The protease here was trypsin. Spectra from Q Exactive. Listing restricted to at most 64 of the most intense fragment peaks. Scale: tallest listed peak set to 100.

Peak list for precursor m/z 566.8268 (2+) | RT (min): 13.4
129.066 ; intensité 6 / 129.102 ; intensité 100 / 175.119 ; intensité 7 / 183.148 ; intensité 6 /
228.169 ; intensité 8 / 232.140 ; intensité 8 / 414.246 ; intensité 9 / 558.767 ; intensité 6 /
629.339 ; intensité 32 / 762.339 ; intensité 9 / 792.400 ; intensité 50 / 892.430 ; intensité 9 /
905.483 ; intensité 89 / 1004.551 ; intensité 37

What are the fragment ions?
175.119 y1; 228.169 b2; 414.246 y4; 629.339 y6; 792.400 y7; 905.483 y8; 1004.551 y9

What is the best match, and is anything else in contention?
KVIYSQPAAR
ID confidence: secure

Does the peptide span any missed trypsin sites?
Yes, 1; the enzyme did not cut after K1.

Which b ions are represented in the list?
b2.